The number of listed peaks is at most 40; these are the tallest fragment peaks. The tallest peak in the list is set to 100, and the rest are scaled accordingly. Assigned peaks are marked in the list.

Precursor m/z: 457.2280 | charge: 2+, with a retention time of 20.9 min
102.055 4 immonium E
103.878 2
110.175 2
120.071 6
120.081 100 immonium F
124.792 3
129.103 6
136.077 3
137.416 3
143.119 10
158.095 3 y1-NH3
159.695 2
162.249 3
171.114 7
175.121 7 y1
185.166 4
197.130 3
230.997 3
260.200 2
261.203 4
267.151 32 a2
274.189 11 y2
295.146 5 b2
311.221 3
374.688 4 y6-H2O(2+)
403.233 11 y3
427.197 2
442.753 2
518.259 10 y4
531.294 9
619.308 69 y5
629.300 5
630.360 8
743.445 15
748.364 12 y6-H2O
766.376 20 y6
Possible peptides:
1) FFTDEVR: 0.99
Modifications: none
Calculated mass: 912.4341 Da
Explained intensity: 73%
Source protein: Glutamate--tRNA ligase (gltX, A0A4P6HHH1)
Position in protein: 380-386
Observed mass: 912.441 Da

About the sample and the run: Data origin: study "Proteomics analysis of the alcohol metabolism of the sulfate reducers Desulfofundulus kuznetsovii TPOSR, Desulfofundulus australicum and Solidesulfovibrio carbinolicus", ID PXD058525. Sample conditions: material: cells; genotype: wild type; treatment: electron donor: ethanol; dose: 20 mM; medium: sulfate basal medium with cobalt and vitamin B12; time: mid-exponential phase. Enzyme used for proteolysis: trypsin. Instrument = Orbitrap Exploris 480; fragmentation = HCD.